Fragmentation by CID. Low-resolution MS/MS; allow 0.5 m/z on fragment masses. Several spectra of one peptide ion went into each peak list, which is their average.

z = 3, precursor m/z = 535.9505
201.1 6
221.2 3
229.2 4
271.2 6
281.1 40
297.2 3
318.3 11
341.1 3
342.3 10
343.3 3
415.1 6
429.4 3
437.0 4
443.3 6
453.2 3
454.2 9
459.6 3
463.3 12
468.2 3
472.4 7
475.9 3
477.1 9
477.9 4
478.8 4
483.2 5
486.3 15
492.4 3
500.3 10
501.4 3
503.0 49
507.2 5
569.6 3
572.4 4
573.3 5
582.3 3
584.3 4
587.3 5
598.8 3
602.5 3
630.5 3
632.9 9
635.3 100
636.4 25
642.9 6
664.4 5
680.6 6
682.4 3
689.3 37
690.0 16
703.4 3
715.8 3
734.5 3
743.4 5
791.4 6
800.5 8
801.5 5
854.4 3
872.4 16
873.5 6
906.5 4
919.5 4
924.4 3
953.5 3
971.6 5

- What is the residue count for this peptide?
  15 residues long.

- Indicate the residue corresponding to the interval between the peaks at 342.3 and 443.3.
  Delta = 101.0; match: threonine (T) (residue mass 101.0).

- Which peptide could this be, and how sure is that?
  DILTGSIDGVPDIYK
Confidence: 99%

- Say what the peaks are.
  201.1 is a2, 229.2 is b2, 318.3 is y5(2+), 342.3 is b3, 443.3 is b4, 454.2 is y8(2+), 486.3 is b10(2+), 500.3 is b5, 501.4 is b5 M+1, 582.3 is y11(2+), 587.3 is b6, 632.9 is y12(2+), 635.3 is y5, 636.4 is y5 M+1, 682.4 is b7-H2O, 689.3 is y13(2+), 734.5 is y6, 791.4 is y7, 854.4 is b9-H2O, 872.4 is b9, 873.5 is b9 M+1, 906.5 is y8, 953.5 is b10-H2O, 971.6 is b10